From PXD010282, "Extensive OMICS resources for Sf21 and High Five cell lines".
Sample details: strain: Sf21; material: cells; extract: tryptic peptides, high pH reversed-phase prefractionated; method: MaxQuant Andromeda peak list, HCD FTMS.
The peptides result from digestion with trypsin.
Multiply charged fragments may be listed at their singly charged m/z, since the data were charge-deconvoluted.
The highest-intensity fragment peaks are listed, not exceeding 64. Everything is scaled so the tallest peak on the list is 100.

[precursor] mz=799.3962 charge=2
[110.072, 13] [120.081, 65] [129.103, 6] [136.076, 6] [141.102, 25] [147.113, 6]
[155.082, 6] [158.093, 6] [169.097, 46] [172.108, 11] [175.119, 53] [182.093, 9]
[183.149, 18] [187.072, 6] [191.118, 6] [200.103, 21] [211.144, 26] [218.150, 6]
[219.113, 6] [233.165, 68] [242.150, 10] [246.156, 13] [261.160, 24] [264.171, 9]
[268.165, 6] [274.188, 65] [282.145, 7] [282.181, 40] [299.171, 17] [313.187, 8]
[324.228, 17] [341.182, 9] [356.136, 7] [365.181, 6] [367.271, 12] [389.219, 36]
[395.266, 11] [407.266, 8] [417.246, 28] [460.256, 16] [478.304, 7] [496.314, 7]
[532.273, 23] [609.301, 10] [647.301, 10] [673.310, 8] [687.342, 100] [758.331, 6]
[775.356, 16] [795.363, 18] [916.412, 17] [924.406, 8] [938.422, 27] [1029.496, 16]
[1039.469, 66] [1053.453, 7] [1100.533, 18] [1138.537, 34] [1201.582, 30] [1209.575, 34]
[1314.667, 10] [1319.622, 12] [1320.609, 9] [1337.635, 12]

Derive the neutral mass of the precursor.
By the relation M = (m/z − 1.00728) × 2, M is 1596.778 Da.

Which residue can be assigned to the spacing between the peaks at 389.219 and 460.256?
gap=71.037; residue=alanine (A); residue mass=71.037

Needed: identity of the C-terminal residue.
The residue is arginine (R).

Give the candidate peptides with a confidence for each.
FIQAVTYQDDLER
Estimated confidence: 99%

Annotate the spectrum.
| m/z | ion |
|---|---|
| 120.081 | Imm-F |
| 136.076 | Imm-Y |
| 158.093 | y1-NH3 |
| 172.108 | int QA-CO |
| 175.119 | y1 |
| 200.103 | int QA |
| 233.165 | a2 |
| 242.150 | int IQ |
| 261.160 | b2 |
| 299.171 | int QAV |
| 313.187 | int IQA |
| 389.219 | b3 |
| 417.246 | y3 |
| 460.256 | b4 |
| 532.273 | y4 |
| 647.301 | y5 |
| 758.331 | y6-NH3 |
| 775.356 | y6 |
| 938.422 | y7 |
| 1039.469 | y8 |
| 1138.537 | y9 |
| 1209.575 | y10 |
| 1319.622 | y11-H2O |
| 1320.609 | y11-NH3 |
| 1337.635 | y11 |

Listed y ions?
y1, y3, y4, y5, y6, y7, y8, y9, y10 and y11.

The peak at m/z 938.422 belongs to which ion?
Identity of m/z 938.422: y7 - the last 7 residues (YQDDLER), charge 1+.

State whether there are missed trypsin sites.
Missed cleavages: none.